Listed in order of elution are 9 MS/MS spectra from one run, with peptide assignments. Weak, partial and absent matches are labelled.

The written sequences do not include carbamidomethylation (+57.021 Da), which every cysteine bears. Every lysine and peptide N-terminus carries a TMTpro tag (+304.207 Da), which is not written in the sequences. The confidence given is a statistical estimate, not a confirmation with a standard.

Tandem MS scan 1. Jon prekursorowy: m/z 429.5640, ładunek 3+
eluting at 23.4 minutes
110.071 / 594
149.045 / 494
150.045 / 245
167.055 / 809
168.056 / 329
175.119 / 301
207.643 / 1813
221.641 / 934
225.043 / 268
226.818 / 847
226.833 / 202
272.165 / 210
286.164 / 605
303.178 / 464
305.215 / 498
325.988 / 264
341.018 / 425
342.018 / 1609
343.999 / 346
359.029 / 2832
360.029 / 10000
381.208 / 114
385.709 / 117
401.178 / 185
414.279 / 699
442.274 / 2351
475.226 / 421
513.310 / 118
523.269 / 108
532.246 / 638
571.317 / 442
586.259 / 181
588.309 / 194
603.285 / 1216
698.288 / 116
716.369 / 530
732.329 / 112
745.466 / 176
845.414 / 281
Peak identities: none made
First choice: unidentified
Observed mass: 1285.670 Da

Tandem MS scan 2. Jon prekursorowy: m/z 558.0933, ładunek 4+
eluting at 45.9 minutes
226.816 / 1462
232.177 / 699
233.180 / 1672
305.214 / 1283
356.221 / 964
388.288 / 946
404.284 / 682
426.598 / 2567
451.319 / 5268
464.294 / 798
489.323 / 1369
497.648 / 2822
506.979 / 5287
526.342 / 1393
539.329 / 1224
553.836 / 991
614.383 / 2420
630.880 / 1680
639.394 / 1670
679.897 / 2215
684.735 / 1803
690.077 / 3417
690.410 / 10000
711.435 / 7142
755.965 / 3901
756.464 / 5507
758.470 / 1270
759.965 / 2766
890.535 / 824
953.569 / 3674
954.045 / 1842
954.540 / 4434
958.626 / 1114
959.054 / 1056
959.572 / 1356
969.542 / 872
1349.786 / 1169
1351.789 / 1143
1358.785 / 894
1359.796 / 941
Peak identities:
cleaved tag 305.214
y3^2 356.221
b6^3 426.598
y1 451.319
b7^3 464.294
b3-17^2 489.323
b8^3 506.979
b9^3 539.329
prec-17^4 553.836
y2 614.383
b6-17^2 630.880
b6^2 639.394
y3 711.435
b8^2 759.965
First choice: TRKPGEIQPYK
Probability correct: 75%
Observed mass: 2228.344 Da

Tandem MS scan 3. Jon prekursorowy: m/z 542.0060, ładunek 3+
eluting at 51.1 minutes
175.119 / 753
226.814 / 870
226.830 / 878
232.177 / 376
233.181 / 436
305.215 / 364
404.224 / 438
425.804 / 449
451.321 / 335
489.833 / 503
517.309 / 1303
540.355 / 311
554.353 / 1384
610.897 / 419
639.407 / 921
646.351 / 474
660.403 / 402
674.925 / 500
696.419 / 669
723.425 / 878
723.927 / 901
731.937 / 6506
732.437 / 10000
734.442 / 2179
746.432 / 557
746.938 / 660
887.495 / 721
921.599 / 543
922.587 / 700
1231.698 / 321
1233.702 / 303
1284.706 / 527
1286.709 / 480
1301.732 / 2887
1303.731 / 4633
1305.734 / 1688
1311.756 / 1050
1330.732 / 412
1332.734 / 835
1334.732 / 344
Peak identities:
y1 175.119
cleaved tag 305.215
y4 404.224
b2^2 425.804
b3^2 489.833
y5 517.309
b4^2 554.353
b5^2 610.897
b6^2 639.407
y6 646.351
b7^2 674.925
y8 887.495
First choice: KLQELGATR
Probability correct: 99%
Modifications: only the fixed ones
Calculated monoisotopic mass: 1622.9965 Da
Observed mass: 1622.996 Da

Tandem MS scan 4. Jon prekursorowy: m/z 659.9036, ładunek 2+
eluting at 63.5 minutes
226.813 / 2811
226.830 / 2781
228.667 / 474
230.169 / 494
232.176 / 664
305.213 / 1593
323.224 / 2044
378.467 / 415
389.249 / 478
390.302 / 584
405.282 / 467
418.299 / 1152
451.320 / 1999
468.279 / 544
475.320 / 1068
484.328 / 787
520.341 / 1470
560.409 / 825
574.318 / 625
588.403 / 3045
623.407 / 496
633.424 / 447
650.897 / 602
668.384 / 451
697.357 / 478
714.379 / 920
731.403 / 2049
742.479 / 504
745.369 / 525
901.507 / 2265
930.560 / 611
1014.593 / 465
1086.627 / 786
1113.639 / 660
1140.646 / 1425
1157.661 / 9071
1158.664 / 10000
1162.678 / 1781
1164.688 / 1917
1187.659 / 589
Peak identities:
cleaved tag 305.213
y3 389.249
a1 390.302
b1 418.299
b2 475.320
a3 560.409
b3 588.403
prec-18^2 650.897
y7-17 714.379
y7 731.403
b5 742.479
y9 901.507
b7 930.560
First choice: LGLPGSTITR
Probability correct: 75%
Observed mass: 1317.793 Da

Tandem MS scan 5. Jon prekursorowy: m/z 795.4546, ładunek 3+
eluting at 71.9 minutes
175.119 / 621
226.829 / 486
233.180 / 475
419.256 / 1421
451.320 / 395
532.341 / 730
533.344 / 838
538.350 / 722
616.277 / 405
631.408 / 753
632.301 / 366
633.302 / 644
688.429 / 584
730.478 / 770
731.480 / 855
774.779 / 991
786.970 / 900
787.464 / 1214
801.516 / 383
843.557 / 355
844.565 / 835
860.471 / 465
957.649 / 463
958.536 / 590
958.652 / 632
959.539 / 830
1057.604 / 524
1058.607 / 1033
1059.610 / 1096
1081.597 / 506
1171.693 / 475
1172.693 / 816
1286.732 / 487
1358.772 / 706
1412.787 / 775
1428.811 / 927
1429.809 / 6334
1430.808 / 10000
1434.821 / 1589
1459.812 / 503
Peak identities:
y1 451.320
y2 538.350
b4 688.429
b5 801.516
First choice: AALQISQSGQTCALLSK
Probability correct: 50%
Observed mass: 2383.342 Da
Probably mixed in: NIVVILPSSGER/2 at m/z 794.47, with y1 175.119, b2 532.341, b3 631.408, y6 632.301, b4 730.478, b5 843.557

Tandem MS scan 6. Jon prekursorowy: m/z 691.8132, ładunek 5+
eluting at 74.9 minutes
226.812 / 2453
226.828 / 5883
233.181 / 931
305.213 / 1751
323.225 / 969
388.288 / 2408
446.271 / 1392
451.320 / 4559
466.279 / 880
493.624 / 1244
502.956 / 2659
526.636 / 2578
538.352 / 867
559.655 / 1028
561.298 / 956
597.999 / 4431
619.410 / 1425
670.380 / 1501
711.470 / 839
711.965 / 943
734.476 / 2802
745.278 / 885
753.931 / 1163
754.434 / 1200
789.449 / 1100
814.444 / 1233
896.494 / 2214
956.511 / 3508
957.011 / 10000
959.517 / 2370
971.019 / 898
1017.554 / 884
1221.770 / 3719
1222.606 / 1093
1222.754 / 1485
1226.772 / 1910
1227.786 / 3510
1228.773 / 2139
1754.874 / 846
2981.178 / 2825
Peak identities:
cleaved tag 305.213
y1 451.320
b7^3 502.956
b8^3 526.636
y2 538.352
b9^3 559.655
b10^3 597.999
y6^2 619.410
y8^2 711.470
y4 734.476
b7^2 753.931
b7^2 M+1 754.434
b8^2 789.449
b10^2 896.494
b12^2 1017.554
First choice: LHKEDFQAVDIEAIAKPVSK
Probability correct: 90%
Modifications: only the fixed ones
Calculated monoisotopic mass: 3454.0342 Da
Observed mass: 3454.030 Da

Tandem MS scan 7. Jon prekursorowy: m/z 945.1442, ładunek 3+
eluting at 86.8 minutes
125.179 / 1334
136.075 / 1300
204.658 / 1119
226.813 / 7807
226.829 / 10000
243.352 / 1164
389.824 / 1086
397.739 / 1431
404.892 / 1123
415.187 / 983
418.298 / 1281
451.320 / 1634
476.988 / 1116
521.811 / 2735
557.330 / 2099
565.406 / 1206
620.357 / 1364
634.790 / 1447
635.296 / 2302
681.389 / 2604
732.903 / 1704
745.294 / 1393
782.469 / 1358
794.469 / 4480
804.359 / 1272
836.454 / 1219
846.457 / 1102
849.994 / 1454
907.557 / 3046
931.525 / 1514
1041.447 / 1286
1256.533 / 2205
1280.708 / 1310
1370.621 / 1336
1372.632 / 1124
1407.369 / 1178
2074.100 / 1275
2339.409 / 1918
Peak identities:
imm Y 136.075
y5 635.296
b3 681.389
b4 794.469
b5 907.557
y8 1041.447
y10 1256.533
First choice: VNYLLLSGDNALQSYNEPMTMR
Probability correct: 90%
Modifications: only the fixed ones
Calculated monoisotopic mass: 2832.4111 Da
Observed mass: 2832.411 Da

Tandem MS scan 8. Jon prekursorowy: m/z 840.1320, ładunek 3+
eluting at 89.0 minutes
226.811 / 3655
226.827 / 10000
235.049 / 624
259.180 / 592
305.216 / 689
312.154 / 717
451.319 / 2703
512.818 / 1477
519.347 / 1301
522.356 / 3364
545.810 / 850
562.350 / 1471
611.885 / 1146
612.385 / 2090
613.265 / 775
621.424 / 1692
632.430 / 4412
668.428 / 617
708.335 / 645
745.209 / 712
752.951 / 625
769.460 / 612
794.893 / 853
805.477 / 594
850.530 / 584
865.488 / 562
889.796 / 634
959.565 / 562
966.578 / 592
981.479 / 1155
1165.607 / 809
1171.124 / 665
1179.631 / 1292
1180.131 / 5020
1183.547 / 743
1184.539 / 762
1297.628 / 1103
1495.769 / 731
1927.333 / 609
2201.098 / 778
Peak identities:
cleaved tag 305.216
b4^2 512.818
b5^2 562.350
b6^2 611.885
b7^2 668.428
b9^2 769.460
y9 981.479
y11 1183.547
First choice: TAKDVVISDALTFMAGDR
Probability correct: 80%
Observed mass: 2517.374 Da

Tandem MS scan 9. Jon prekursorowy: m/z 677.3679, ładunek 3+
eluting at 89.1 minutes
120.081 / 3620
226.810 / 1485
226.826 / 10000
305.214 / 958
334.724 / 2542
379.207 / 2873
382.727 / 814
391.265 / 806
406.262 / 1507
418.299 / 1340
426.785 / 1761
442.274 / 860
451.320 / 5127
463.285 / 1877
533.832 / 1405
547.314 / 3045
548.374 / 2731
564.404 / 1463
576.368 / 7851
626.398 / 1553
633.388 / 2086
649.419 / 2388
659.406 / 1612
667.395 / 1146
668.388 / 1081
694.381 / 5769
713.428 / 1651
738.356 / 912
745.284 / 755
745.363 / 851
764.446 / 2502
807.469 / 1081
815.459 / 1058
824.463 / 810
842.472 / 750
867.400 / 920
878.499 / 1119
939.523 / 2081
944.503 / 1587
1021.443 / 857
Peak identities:
imm F 120.081
cleaved tag 305.214
b1 418.299
y6 626.398
b3 668.388
y7 713.428
b4 815.459
y8-18 824.463
y8 842.472
y9 939.523
b5 944.503
First choice: LYSFEFPESPGALLR
Probability correct: 98%
Modifications: only the fixed ones
Calculated monoisotopic mass: 2029.0845 Da
Observed mass: 2029.082 Da

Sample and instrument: Digestion of the proteins employed trypsin. The instrument in this experiment was Orbitrap Fusion Lumos.